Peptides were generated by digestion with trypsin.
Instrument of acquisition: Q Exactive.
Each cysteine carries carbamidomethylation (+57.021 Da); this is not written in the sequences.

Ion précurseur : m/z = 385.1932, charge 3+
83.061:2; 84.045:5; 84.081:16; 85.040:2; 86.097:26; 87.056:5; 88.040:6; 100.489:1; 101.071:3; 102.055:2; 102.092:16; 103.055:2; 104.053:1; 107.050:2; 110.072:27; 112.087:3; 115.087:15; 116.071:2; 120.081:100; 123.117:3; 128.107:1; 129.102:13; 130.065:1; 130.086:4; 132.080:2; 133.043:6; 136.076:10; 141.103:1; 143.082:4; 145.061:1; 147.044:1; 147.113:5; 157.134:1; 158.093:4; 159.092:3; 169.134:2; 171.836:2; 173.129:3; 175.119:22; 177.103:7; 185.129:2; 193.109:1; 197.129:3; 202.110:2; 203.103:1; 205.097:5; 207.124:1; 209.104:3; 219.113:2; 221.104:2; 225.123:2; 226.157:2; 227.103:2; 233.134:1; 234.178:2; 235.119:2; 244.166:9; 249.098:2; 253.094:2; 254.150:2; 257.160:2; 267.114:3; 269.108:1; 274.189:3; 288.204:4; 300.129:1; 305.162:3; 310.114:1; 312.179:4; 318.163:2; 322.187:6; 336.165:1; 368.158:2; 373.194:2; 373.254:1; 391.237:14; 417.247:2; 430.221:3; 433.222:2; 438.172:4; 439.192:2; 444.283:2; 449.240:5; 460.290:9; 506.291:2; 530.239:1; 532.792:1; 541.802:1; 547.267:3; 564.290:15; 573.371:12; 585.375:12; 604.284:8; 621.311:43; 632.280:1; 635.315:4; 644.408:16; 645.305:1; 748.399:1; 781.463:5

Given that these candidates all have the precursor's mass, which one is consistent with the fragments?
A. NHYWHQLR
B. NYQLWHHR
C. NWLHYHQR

The answer is NYQLWHHR, option B. The number of matched b and y ions is 2 for A, 7 for B and 1 for C.

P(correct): 98%
Annotation: 175.12: y1 +R, 312.18: y2 +H, 449.24: y3 +H, 225.12: y3++, 635.32: y4 +W, 318.16: y4++, 748.40: y5 +L, 158.09: y1-NH3, 430.22: y6-NH3++, 87.06: a1, 84.05: imm(Q-NH3), 86.10: imm(L/I), 101.07: imm(Q), 110.07: imm(H), 112.09: imm(R-NH3), 136.08: imm(Y), 159.09: imm(W)